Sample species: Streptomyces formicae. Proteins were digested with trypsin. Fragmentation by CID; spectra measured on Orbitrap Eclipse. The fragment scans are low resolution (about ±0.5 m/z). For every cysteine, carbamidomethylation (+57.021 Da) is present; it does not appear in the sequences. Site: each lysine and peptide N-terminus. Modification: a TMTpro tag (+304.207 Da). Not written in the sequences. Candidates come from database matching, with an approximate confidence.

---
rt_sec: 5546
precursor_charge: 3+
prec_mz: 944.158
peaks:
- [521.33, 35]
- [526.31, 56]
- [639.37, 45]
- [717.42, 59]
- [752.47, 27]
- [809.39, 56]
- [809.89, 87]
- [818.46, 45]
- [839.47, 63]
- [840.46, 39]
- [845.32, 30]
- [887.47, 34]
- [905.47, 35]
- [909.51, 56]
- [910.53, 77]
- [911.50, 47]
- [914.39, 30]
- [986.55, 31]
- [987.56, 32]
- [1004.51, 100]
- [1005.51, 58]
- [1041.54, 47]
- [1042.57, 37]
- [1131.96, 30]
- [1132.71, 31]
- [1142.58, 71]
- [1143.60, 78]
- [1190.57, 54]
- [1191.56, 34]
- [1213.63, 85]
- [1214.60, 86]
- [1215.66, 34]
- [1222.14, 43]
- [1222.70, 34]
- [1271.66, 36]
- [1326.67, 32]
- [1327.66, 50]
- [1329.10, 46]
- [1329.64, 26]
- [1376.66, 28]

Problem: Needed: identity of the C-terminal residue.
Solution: That is arginine (R).

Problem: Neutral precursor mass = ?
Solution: Result 2829.452 Da; calc: (m/z − 1.00728) × 3.

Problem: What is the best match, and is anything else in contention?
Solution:
  ESPVTSVGEGEQLATMASLLHVDR | 99%

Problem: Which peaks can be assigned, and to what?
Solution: {"1004.51": "b7+", "809.89": "b13++", "1213.63": "y11+", "910.53": "y8+", "1142.58": "y10+", "839.47": "y7+", "717.42": "b4+", "1005.51": "b7+ iso1", "526.31": "y4+", "1190.57": "b9+", "911.50": "y8+ iso1", "1041.54": "y9+", "1329.10": "b23++", "639.37": "y5+", "818.46": "b5+", "840.46": "y7+ iso1", "1042.57": "y9+ iso1", "1271.66": "b22++", "905.47": "b6+", "521.33": "b2+", "1191.56": "b9+ iso1", "887.47": "b6-H2O+", "1326.67": "y12+", "986.55": "b7-H2O+", "914.39": "y17++", "845.32": "b14++", "1376.66": "b11+", "752.47": "y6+"}

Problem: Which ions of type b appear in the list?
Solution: b2, b4, b5, b6, b7, b9, b11, b13, b14, b22 and b23.